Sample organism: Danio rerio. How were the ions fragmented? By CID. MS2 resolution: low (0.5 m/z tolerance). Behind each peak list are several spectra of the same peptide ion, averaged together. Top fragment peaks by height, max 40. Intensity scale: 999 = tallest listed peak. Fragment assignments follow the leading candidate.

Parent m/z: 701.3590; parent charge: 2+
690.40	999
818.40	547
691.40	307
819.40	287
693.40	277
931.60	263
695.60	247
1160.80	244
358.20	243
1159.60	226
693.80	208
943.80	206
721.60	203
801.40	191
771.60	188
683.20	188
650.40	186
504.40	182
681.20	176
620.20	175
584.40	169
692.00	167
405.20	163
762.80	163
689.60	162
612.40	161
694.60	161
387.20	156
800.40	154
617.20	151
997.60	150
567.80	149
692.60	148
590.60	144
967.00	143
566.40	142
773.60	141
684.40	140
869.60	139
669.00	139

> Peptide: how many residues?
It contains 12 residues.

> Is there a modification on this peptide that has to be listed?
No modification to report.

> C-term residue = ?
The residue is lysine (K).

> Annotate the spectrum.
358.20 [b3], 387.20 [y3-H2O], 405.20 [y3], 504.40 [y4], 566.40 [b5-H2O], 584.40 [b5], 690.40 [y6], 691.40 [y6 iso1], 800.40 [y7-H2O], 801.40 [y7-NH3], 818.40 [y7], 819.40 [y7 iso1], 931.60 [y8], 997.60 [b9], 1159.60 [y10]

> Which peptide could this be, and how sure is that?
LEDLLQDAVEEK (prob. 99%)

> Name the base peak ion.
The peak at m/z 690.40 is y6: the last 6 residues (DAVEEK), charge 1+.

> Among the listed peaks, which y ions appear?
y3, y4, y6, y7, y8 and y10.